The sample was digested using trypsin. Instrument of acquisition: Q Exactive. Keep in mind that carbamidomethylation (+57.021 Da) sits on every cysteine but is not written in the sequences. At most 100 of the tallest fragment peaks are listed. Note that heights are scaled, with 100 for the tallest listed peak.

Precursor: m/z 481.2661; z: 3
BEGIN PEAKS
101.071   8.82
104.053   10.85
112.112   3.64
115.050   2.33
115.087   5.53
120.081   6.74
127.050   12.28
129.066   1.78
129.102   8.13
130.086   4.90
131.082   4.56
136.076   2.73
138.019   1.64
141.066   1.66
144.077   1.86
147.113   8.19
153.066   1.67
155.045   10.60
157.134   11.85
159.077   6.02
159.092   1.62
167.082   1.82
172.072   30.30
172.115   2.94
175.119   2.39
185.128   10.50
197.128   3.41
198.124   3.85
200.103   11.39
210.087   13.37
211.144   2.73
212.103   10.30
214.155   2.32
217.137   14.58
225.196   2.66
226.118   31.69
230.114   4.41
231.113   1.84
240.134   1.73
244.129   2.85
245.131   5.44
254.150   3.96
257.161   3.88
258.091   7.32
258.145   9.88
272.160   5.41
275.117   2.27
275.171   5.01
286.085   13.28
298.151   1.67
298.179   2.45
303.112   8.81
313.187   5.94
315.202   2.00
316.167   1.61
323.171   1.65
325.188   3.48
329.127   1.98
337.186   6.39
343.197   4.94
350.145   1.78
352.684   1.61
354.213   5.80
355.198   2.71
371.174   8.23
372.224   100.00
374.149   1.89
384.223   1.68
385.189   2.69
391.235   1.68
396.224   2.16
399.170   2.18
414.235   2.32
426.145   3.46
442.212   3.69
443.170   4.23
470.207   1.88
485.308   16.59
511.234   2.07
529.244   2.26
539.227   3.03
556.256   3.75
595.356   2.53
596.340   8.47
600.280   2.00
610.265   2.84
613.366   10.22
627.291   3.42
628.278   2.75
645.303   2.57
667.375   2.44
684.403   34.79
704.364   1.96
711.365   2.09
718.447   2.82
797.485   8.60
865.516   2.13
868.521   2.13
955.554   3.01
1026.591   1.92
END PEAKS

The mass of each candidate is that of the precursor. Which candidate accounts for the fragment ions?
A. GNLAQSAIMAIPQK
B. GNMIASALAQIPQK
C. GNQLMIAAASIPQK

Choice B, GNMIASALAQIPQK. Matched fragment ions of the b and y series: 5 for A, 13 for B and 5 for C.

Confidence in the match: firm, 99%
Annotation:
ion	m/z
immonium Q	101.071
immonium M	104.053
y1-H2O	129.102
y1-NH3	130.086
int. AS-CO	131.082
int. AS-H2O	141.066
a2	144.077
y1	147.113
b2-NH3	155.045
int. IA-CO	157.134
int. AS	159.077
b2	172.072
int. IA	185.128
int. PQ-CO	198.124
int. AQ	200.103
int. IP	211.144
int. ASA-H2O	212.103
int. MI-CO	217.137
int. PQ	226.118
int. ASA	230.114
int. MI	245.131
int. IAS-H2O	254.150
y2-H2O	257.161
y2-NH3	258.145
int. IAS	272.160
a3	275.117
y2	275.171
b3-NH3	286.085
b3	303.112
int. LAQ	313.187
int. MIA	316.167
int. IASA	343.197
y3-H2O	354.213
y3-NH3	355.198
y3	372.224
int. ALAQ	384.223
b4-NH3	399.170
b5-NH3	470.207
y4	485.308
b6-H2O	556.256
y5-NH3	596.340
y5	613.366
b7-H2O	627.291
b7-NH3	628.278
b7	645.303
y6-NH3	667.375
y6	684.403
y7	797.485
y8	868.521
y9	955.554
y10	1026.591